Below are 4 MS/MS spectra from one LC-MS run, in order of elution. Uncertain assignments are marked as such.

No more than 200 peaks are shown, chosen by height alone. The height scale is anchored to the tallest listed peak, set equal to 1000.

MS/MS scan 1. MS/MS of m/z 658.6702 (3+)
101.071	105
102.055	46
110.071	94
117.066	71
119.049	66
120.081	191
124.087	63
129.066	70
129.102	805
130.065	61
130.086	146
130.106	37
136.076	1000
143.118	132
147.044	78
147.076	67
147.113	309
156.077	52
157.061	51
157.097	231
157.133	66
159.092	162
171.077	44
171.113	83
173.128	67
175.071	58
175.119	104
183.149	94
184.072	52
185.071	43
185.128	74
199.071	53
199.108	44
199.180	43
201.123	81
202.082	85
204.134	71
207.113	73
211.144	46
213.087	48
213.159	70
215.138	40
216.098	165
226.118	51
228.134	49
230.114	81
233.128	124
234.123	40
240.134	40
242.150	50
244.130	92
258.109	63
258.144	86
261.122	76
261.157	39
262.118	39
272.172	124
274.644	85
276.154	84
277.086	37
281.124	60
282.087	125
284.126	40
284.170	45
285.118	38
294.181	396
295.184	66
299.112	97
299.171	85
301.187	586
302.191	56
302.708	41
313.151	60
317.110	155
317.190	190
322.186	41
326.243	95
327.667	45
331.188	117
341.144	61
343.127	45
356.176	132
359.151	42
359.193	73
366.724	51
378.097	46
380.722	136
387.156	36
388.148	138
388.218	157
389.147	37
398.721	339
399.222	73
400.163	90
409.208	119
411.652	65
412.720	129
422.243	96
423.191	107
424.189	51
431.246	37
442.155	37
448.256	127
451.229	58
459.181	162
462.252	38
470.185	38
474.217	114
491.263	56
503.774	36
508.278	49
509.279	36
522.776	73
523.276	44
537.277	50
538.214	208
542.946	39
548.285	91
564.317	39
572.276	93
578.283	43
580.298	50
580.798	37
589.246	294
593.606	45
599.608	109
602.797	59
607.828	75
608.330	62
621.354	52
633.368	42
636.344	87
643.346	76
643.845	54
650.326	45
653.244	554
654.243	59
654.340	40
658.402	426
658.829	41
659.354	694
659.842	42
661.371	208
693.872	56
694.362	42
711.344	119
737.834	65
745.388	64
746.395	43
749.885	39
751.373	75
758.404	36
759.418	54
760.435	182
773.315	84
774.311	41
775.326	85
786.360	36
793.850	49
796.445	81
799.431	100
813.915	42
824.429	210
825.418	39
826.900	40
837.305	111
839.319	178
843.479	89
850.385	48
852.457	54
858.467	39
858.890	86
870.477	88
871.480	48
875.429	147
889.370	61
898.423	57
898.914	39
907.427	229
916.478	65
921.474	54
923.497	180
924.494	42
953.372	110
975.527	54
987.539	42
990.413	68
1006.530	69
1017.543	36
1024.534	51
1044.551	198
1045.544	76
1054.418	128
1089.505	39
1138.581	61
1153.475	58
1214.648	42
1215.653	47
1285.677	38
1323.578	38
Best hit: GVSSQETAGIGASAHLVN[Deamidated]FK
ID confidence: 0.90
Modified residues: deamidation on N18 | Theoretical neutral mass: 1972.9854 Da
Annotated peaks:
129.102,a2
294.181,y2
147.113,y1
157.097,b2
1044.551,y10
120.081,imm F
216.098,int. GAS
130.086,y1-NH3
409.208,y3
101.071,imm Q
110.071,imm H
244.130,b3
299.171,int. AGIG
230.114,int. TAG
643.346,y13++
607.828,y12++
522.776,y10++
295.184,y2 M+1
916.478,y8
608.330,y12++ M+1
313.151,b4-H2O
693.872,y14++
643.845,y13++ M+1
621.354,y5
226.118,b3-H2O
242.150,int. AGI
228.134,int. GIG
508.278,y4
1215.653,y12 M+1
102.055,imm E
523.276,y10++ M+1
1214.648,y12
813.915,y16-NH3++
987.539,y9
322.186,int. AHL
749.885,y15-NH3++
1285.677,y13
130.106,a2 M+1
758.404,y15++

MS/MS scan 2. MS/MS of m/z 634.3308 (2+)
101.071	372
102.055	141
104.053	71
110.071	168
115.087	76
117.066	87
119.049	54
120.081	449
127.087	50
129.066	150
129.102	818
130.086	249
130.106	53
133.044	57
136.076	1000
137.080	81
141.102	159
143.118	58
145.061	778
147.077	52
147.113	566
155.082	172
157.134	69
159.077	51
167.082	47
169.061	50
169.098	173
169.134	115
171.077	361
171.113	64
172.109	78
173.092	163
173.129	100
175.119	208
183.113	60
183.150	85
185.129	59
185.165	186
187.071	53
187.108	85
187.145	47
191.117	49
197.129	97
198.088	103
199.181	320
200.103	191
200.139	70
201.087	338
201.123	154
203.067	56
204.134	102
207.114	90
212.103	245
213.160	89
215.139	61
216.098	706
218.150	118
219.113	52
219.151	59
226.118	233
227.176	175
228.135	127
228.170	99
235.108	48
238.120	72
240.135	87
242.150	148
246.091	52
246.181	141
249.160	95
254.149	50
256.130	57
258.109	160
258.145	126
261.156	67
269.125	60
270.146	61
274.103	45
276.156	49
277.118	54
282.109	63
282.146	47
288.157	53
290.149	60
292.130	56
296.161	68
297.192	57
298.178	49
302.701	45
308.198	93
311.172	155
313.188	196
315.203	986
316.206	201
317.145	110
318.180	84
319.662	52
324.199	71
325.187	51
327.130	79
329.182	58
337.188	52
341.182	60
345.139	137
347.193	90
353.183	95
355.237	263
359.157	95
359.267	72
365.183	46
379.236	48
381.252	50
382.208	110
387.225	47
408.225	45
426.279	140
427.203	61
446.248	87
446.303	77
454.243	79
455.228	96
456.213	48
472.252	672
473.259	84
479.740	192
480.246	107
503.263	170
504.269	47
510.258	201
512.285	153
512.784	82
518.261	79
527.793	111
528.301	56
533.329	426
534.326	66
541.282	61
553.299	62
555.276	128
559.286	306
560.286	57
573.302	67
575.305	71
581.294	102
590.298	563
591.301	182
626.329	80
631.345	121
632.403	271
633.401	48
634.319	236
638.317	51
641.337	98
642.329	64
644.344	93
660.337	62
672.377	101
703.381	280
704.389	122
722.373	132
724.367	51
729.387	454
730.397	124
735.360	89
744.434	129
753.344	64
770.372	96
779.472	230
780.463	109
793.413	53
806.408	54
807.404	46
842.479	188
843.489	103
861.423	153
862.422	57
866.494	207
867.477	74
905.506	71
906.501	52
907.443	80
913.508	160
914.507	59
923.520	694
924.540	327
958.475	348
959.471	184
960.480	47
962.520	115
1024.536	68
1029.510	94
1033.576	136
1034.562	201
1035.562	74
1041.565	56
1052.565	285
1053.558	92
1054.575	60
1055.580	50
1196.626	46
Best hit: SGAEGSFVSSLVK
ID confidence: 0.99
Modified residues: none | Theoretical neutral mass: 1266.6456 Da | From protein: Regenerating islet-derived protein 3-alpha (REG3A, Q06141) | Protein's organism: Homo sapiens
Annotated peaks:
129.102,y1-H2O
145.061,b2
216.098,b3
923.520,y9
147.113,y1
120.081,imm F
533.329,y5
1052.565,y10
632.403,y6
130.086,y1-NH3
779.472,y7
866.494,y8
1034.562,y10-H2O
258.109,int. GAE
246.181,y2
102.055,imm E
345.139,b4
317.145,a4
198.088,b3-H2O
228.170,y2-H2O
117.066,a2
327.130,b4-H2O
446.303,y4
1035.562,y10-H2O M+1
359.267,y3
905.506,y9-H2O
553.299,y11-H2O++
270.146,int. SSL-H2O
292.130,int. GSF
130.106,y1-H2O M+1
288.157,int. SSL
906.501,y9-H2O M+1
633.401,y6 M+1
387.225,int. VSSL
274.103,int. EGS

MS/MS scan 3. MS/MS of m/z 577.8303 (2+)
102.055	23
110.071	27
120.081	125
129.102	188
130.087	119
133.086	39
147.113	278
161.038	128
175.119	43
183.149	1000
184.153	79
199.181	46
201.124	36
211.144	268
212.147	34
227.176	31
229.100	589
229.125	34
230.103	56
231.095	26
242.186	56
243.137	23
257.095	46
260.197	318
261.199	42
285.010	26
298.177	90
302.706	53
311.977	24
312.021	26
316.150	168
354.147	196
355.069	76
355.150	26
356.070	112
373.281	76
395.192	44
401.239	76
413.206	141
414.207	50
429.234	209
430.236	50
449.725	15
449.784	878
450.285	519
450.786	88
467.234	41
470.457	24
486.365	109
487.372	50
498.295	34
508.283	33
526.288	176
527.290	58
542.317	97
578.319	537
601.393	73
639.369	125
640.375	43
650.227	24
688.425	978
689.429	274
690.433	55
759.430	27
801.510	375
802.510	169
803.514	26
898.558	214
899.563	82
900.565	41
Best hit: C[Pyro-carbamidomethyl]IPISDLILK
ID confidence: 0.75
Annotated peaks:
183.149,int. IP-CO
688.425,y6
449.784,y8++
229.100,a2
450.285,y8++ M+1
801.510,y7
260.197,y2
147.113,y1
689.429,y6 M+1
211.144,int. IP
898.558,y8
429.234,int. ISDL
354.147,b3
129.102,y1-H2O
526.288,int. PISDL
802.510,y7 M+1
316.150,int. ISD
413.206,int. PISD
639.369,int. PISDLI
130.087,y1-NH3
486.365,y4
298.177,int. PIS
450.786,y8++ M+2
899.563,y8 M+1
184.153,int. IP-CO M+1
373.281,y3
601.393,y5
527.290,int. PISDL M+1
230.103,a2 M+1
242.186,y2-H2O
690.433,y6 M+2
430.236,int. ISDL M+1
414.207,int. PISD M+1
487.372,y4 M+1
257.095,b2
199.181,int. LI-CO
640.375,int. PISDLI M+1
261.199,y2 M+1
467.234,b4
900.565,y8 M+2
201.124,int. IS
212.147,int. IP M+1
227.176,int. LI
803.514,y7 M+2
355.150,b3 M+1

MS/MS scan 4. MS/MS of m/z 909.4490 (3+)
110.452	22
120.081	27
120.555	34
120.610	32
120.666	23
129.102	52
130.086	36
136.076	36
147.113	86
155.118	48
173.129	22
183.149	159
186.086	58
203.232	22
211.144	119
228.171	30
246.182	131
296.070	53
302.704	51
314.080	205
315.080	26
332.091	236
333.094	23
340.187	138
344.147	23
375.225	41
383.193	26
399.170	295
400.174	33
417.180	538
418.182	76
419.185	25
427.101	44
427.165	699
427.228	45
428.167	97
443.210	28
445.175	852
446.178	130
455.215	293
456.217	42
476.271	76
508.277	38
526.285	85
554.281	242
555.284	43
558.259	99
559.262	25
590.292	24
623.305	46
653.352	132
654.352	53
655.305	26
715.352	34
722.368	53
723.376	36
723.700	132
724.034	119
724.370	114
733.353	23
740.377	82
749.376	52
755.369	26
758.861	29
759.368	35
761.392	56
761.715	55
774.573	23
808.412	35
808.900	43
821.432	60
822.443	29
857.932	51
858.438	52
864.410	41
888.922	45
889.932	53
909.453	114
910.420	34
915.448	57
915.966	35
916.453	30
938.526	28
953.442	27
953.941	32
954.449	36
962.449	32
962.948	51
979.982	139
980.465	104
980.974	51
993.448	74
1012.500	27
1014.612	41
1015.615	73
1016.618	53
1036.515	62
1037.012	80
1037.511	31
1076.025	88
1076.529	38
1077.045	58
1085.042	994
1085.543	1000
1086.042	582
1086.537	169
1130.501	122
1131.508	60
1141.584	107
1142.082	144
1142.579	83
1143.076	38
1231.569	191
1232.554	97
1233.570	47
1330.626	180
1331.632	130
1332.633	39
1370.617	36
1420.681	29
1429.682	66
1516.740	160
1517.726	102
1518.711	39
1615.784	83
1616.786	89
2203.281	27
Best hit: C[Pyro-carbamidomethyl]TSLLPLEDVVSVVTHEDC[Carbamidomethyl]ITEVK
ID confidence: 0.70
Annotated peaks:
1085.543,y19++ M+1
1085.042,y19++
445.175,b4
427.165,b4-H2O
1086.042,y19++ M+2
417.180,a4
455.215,int. PLED
554.281,int. PLEDV
332.091,b3
314.080,b3-H2O
1231.569,y10
1330.626,y11
1086.537,y19++ M+3
1516.740,y13
183.149,int. LP-CO
1142.082,y20++ M+1
979.982,y17++
340.187,int. PLE
653.352,int. PLEDVV
246.182,y2
446.178,b4 M+1
1331.632,y11 M+1
1130.501,y9
211.144,int. LP
1141.584,y20++
980.465,b18-H2O++
558.259,b5
428.167,b4-H2O M+1
1616.786,y14 M+1
1076.025,y19-H2O++
147.113,y1
1615.784,y14
1142.579,y20++ M+2
1037.012,y18++ M+1
418.182,a4 M+1
476.271,y4
993.448,y8
1429.682,y12
1036.515,y18++
1131.508,y9 M+1
915.448,y16++
654.352,int. PLEDVV M+1
749.376,y6
858.438,y15++ M+1
129.102,y1-H2O
980.974,b18-H2O++ M+1
857.932,y15++
555.284,int. PLEDV M+1
456.217,int. PLED M+1
864.410,y7
375.225,y3
1332.633,y11 M+2
1076.529,y19-H2O++ M+1
1143.076,y20++ M+3
130.086,y1-NH3
808.412,y14++
759.368,y13++ M+1
715.352,y12++
1037.511,y18++ M+2
228.171,y2-H2O
758.861,y13++
443.210,int. EDVV
315.080,b3-H2O M+1
655.305,b6
559.262,b5 M+1
419.185,a4 M+2
344.147,int. EDV
333.094,b3 M+1

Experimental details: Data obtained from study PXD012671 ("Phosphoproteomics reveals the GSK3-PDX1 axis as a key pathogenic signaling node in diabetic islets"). Organisms in this study: Homo sapiens and Mus musculus. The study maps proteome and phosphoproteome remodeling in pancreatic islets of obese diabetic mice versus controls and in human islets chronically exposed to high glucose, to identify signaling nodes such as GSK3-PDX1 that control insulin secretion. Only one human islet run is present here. The proteins underwent trypsin digestion. The instrument was Q Exactive, and the fragmentation method was HCD.